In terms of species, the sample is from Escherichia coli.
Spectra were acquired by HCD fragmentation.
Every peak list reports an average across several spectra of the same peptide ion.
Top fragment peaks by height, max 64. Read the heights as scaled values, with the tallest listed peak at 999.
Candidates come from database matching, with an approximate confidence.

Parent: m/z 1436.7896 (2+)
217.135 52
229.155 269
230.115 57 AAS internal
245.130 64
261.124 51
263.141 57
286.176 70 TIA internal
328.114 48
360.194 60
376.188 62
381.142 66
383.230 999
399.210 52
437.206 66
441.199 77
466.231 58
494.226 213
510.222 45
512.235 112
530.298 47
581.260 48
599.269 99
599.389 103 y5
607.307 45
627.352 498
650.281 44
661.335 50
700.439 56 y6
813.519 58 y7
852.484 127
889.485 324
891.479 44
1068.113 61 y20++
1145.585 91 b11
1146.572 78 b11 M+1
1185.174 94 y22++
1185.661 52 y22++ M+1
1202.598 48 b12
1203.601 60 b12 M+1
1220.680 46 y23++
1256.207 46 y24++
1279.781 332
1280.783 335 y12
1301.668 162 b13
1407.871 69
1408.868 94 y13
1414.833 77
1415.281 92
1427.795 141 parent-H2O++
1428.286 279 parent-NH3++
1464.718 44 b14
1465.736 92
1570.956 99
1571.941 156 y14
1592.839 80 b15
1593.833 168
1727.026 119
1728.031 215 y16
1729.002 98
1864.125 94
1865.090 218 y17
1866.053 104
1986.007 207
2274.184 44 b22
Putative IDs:
- FTIAASFGNVHGVYKPGN(+0.98)VVLTPTILR - confident
Formula: C134H210N34O36
Bonds covered: 13 of 26
Organism: Escherichia coli
Stretches of unproven order: F1-I3, S6-F7, G8-V10, P16-V20, P23-R27